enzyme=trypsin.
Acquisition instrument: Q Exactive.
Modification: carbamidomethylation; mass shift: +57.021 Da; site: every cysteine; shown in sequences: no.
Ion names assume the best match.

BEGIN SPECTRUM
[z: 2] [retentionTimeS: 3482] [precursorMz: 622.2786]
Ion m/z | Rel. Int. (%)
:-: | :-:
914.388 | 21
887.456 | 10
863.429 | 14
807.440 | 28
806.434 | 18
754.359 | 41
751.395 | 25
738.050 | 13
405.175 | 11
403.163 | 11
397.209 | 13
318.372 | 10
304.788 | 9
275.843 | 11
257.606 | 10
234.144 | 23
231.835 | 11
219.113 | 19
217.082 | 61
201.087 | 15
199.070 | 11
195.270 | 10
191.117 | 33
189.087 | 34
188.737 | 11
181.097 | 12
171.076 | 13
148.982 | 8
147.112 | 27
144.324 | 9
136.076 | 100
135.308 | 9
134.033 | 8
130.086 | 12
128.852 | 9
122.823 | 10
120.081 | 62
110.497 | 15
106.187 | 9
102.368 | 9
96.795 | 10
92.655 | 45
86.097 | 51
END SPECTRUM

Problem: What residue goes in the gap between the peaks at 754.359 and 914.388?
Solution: Delta = 160.029; match: cysteine (C) with carbamidomethylation (residue mass 160.031).

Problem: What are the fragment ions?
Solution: y1 = 147.112, y2 = 234.144, y3 = 397.209, y6 = 754.359, y7 = 914.388, b2 = 217.082, y1-NH3 = 130.086, b2-H2O = 199.070, a2 = 189.087, internal ELC = 403.163, immonium L/I = 86.097, immonium Y = 136.076

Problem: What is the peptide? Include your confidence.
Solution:
1) SELCLEDYSK | 0.99